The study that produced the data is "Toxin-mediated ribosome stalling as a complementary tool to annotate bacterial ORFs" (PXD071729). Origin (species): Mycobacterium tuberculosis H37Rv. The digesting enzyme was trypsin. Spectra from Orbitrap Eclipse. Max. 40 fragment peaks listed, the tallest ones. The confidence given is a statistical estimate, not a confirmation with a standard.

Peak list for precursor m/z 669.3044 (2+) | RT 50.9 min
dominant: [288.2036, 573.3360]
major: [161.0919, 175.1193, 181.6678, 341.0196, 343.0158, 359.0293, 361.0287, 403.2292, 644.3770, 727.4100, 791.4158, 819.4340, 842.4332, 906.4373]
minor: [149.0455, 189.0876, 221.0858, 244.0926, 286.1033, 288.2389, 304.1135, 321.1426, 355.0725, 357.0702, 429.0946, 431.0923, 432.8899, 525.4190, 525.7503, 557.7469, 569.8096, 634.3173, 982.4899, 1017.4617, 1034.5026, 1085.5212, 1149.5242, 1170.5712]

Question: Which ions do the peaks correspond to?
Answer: {"161.0919": "a2", "175.1193": "y1", "189.0876": "b2", "244.0926": "int. DQ", "286.1033": "b3-H2O", "288.2036": "y2", "304.1135": "b3", "403.2292": "y3", "573.3360": "y5", "644.3770": "y6", "727.4100": "y7-CH4SO", "791.4158": "y7", "842.4332": "y8-CH4SO", "906.4373": "y8", "1017.4617": "y9-NH3", "1034.5026": "y9", "1085.5212": "y10-CH4SO", "1149.5242": "y10"}

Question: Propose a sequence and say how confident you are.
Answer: TSDQDM(+15.99)AGLDLR
ID confidence: 0.99
Other candidates: none

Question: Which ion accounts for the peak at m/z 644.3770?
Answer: The ion y6 accounts for m/z 644.3770: the last 6 residues (AGLDLR), charge 1+.

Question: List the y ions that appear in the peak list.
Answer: y1, y2, y3, y5, y6, y7, y8, y9 and y10.

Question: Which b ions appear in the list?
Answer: b2 and b3.